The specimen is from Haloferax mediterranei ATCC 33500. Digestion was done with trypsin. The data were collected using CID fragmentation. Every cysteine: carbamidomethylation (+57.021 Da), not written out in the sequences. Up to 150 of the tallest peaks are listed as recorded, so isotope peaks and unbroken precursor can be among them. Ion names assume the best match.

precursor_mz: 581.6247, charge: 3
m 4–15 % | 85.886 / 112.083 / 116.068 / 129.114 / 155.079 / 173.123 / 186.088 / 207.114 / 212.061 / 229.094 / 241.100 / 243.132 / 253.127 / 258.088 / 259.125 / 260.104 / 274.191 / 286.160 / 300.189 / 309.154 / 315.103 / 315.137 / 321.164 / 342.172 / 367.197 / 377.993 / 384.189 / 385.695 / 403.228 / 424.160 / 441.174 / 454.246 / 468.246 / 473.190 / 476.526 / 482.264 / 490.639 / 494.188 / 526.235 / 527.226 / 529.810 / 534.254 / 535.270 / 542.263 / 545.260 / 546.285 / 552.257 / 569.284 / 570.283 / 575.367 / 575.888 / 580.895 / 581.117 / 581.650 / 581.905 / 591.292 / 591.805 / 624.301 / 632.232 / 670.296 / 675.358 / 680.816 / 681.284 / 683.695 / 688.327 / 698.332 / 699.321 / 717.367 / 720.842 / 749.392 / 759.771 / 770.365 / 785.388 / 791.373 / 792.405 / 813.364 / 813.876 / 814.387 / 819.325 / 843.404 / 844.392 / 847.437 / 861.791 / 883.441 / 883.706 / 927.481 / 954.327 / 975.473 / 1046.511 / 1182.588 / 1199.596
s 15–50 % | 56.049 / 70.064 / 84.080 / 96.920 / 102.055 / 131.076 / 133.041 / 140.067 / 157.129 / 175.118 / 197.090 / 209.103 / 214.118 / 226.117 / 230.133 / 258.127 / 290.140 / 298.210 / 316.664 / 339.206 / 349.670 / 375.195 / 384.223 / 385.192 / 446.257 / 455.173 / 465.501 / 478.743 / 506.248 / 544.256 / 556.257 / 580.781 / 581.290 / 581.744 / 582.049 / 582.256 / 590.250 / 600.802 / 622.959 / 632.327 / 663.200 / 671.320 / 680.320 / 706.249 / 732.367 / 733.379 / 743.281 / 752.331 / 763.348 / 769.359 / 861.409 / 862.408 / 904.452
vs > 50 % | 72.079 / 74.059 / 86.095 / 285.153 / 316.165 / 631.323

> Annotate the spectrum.
70.064 immonium P, 72.079 immonium V, 74.059 immonium T, 86.095 immonium L/I, 102.055 immonium E, 129.114 immonium R, 133.041 immonium C(cam), 155.079 internal PG, 175.118 y(1), 186.088 internal NA, 197.090 b(2)-NH3, 214.118 b(2), 226.117 internal PGA, 243.132 internal IE, 258.088 internal CP, 259.125 y(4)-NH3^2+, 260.104 internal VC, 285.153 b(3), 286.160 b(3) isotope, 290.140 y(2), 316.165 y(5)^2+, 316.664 y(5)^2+ isotope, 367.197 b(4)-NH3, 384.223 b(4), 403.228 y(3), 468.246 internal PGAIE, 478.743 y(8)-H2O^2+, 526.235 b(5)-H2O, 527.226 b(5)-NH3, 544.256 b(5), 545.260 b(5) isotope, 591.292 y(11)-H2O^2+, 591.805 y(11)-NH3^2+, 631.323 y(5), 632.327 y(5) isotope, 671.320 y(12)-H2O^2+, 680.320 y(12)^2+, 680.816 y(12)^2+ isotope, 698.332 b(7), 720.842 y(13)-H2O^2+, 732.367 y(6), 752.331 b(8)-NH3, 769.359 b(8), 770.365 b(8) isotope, 813.876 y(15)-NH3^2+, 843.404 y(7)-H2O, 844.392 y(7)-NH3, 861.409 y(7), 862.408 y(7) isotope, 1182.588 y(11)-NH3, 1199.596 y(11)

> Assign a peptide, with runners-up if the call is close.
- VNAVCPGAIETPMIDR: very strong, 99%

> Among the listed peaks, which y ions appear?
y1, y2, y3, y5, y6, y7, y11 and y12.

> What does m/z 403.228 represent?
The ion observed at m/z 403.228 is y(3). It represents the last 3 residues (IDR), charge 1+.

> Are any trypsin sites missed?
Zero.